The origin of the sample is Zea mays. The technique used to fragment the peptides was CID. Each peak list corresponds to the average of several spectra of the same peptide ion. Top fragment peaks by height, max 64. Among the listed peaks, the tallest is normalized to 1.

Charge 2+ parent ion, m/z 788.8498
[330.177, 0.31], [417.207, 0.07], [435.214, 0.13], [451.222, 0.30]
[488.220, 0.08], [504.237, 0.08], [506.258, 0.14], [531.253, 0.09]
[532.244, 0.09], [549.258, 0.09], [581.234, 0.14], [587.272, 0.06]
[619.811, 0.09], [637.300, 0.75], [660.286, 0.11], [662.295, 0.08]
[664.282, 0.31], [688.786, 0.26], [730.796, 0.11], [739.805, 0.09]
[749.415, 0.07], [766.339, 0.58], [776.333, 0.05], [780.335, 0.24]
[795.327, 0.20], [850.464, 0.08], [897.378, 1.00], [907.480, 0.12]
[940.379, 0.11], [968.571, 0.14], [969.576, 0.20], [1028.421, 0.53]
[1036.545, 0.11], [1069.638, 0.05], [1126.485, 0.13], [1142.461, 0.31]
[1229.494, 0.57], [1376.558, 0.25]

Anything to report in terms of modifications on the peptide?
Nope.

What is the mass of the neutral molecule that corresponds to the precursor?
1575.685 Da; that is (m/z − 1.00728) times 2.

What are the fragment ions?
451.222 = y3 +FER; 637.300 = y4 +W; 766.339 = y5 +E; 897.378 = y6 +M; 1028.421 = y7 +M; 1142.461 = y8 +N; 1229.494 = y9 +S; 1376.558 = y10 +F; 688.786 = y10++; 435.214 = b4; 549.258 = b5 +N; 940.379 = b8 +MME; 730.796 = y11-NH3++; 330.177 = b3-H2O; 417.207 = b4-H2O; 531.253 = b5-H2O; 662.295 = b6-H2O; 780.335 = p-NH3++

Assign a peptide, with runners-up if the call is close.
VTFSNMMEWFER - confident, 99%

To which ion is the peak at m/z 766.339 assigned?
m/z 766.339 is due to y5, that is, the last 5 residues (EWFER), charge 1+.

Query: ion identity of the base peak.
The annotation at m/z 897.378 is y6, which stands for the last 6 residues (MEWFER), charge 1+.